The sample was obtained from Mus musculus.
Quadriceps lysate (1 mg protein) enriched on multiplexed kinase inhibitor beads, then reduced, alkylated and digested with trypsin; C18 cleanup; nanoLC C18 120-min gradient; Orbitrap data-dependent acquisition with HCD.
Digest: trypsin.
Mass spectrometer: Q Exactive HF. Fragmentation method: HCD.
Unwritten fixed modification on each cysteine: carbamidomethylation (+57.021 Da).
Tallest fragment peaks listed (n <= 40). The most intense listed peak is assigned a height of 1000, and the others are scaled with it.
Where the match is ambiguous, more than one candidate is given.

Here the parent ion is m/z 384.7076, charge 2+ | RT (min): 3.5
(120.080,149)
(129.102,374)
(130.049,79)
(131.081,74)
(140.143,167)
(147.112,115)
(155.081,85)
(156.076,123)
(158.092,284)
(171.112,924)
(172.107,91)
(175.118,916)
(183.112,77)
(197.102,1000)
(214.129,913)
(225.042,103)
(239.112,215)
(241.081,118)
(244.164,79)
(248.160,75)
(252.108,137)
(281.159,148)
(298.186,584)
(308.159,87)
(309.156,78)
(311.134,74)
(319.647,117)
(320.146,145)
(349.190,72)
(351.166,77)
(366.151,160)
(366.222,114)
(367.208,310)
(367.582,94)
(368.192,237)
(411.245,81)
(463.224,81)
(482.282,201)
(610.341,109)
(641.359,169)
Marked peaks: 175.118 is y1, 411.245 is y3, 482.282 is y4, 610.341 is y5, 349.190 is y6(2+), 158.092 is y1-NH3, 239.112 is b5-H2O(2+), 131.081 is a2
Suggested sequence: ASQAHVR
Chance of being right: 0.98
Molecular formula: C31H53N13O10 | Mass error: -4.1 ppm | Matched intensity: 22% | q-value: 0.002 | Organism: Mus musculus